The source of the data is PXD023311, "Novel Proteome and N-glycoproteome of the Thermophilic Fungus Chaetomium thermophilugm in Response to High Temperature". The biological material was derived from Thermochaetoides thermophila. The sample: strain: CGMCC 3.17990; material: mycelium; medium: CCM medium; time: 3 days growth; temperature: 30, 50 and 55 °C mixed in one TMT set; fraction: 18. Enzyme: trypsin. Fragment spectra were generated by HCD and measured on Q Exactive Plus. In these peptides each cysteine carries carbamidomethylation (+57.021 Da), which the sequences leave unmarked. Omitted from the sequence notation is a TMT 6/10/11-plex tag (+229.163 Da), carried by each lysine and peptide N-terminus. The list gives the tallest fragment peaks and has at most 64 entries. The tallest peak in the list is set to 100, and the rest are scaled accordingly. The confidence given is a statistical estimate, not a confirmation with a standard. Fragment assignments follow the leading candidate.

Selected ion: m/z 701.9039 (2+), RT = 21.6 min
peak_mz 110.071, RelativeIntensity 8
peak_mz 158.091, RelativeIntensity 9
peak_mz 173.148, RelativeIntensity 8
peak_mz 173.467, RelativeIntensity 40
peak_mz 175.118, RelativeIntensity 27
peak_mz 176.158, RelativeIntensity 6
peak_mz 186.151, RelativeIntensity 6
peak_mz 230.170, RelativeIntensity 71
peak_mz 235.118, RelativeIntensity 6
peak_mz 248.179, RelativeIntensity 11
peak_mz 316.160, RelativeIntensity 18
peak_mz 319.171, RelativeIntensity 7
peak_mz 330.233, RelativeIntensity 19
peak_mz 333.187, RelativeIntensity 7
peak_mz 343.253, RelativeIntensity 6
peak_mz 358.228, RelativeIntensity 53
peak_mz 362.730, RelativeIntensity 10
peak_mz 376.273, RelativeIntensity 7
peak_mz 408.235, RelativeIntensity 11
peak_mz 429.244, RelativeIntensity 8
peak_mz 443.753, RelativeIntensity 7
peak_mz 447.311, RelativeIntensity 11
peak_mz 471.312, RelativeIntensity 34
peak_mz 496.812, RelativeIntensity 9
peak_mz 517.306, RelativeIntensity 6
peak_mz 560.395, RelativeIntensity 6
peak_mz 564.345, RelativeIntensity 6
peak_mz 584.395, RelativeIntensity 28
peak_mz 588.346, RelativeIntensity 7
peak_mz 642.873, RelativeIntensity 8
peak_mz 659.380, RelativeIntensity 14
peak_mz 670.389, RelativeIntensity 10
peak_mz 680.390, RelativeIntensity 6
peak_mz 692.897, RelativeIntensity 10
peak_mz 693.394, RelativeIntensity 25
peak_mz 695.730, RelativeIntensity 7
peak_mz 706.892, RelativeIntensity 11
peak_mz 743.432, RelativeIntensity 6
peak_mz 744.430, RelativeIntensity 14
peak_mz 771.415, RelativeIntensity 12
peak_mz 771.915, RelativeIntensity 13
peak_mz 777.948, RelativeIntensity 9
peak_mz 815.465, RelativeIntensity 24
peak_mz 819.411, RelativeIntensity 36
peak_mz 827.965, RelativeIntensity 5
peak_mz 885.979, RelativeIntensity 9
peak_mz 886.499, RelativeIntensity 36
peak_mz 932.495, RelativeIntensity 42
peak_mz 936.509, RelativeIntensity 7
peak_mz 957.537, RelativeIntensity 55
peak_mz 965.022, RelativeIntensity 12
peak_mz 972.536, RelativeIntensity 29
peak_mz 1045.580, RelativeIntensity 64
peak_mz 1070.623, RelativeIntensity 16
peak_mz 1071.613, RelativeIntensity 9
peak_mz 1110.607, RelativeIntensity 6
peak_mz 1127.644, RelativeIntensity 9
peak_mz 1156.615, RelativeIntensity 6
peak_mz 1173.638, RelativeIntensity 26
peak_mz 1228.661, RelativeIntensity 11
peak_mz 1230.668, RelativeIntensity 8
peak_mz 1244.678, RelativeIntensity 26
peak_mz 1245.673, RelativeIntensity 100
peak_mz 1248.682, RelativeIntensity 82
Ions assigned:
m/z 230.170: tag ion
m/z 1045.580: y10
m/z 957.537: b7
m/z 358.228: b1
m/z 932.495: y9
m/z 819.411: y8
m/z 886.499: b6
m/z 471.312: b2
m/z 584.395: b3
m/z 175.118: y1
m/z 693.394: p-NH3²⁺
m/z 815.465: b5
m/z 330.233: a1
m/z 316.160: y3-NH3
m/z 1070.623: b8
m/z 744.430: b4
m/z 659.380: y7
m/z 692.897: p-H2O²⁺
m/z 158.091: y1-NH3
m/z 1127.644: b9
m/z 429.244: y4-NH3
m/z 333.187: y3
m/z 588.346: y6
m/z 1110.607: b9-NH3
m/z 517.306: y5
Best match: QLLCAAAIGTR [0.99]
Mods: only the fixed ones
Error: -2.3 ppm
Source protein: Inosine-5'-monophosphate dehydrogenase (CTHT_0060430, G0SF13)
Residues: 259-269
Neutral mass: 1401.793 Da
Residues the ladder does not order: none